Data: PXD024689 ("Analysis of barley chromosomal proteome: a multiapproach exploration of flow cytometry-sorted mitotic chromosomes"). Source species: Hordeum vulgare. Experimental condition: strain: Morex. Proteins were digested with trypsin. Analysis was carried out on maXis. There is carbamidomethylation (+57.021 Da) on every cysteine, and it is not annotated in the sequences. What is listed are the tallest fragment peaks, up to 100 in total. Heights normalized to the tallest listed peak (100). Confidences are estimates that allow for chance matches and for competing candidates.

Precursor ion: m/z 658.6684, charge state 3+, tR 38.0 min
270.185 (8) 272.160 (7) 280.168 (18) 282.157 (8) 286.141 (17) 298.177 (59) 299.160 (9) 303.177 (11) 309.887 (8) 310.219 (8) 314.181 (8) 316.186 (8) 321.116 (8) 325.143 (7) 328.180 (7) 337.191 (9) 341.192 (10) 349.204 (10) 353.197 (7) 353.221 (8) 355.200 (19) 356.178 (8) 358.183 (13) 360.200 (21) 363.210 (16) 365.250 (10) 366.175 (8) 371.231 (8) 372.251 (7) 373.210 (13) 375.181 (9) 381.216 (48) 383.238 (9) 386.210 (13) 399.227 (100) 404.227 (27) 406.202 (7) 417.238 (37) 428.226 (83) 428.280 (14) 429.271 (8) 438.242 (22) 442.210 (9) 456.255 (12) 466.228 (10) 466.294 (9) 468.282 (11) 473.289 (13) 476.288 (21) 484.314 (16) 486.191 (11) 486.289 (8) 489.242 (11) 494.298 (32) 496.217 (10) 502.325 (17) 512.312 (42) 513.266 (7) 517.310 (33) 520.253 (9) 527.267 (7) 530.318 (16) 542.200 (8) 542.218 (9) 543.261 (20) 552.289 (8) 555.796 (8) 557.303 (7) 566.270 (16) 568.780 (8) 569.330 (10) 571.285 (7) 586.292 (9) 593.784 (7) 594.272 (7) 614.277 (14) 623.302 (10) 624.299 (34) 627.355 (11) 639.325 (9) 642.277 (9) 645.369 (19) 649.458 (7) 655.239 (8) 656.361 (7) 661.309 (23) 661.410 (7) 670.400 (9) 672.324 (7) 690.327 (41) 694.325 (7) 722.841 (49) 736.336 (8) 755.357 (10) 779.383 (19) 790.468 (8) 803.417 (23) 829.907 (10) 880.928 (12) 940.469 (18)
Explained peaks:
399.23,b4-H2O
428.23,y4
298.18,b3-H2O
722.84,y13^2
512.31,b5-H2O
690.33,y6
417.24,b4
803.42,y7
543.26,y5
779.38,y14^2
940.47,y8
502.33,a5
530.32,b5
373.21,TTIG internal
341.19,y3
829.91,y15^2
569.33,b6-H2O
586.29,b11^2
316.19,b3
694.33,y12^2
672.32,y6-H2O
Possible peptides: {"LTTTIGTTNMHLFDSHGK": 0.99}
Modifications: none; Chemical formula: C85H136N24O28S; Error: +8.0 ppm; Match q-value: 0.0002; Precursor neutral mass: 1972.983 Da; Stretches of unproven order: L1-T3, T7-M10, H16-K18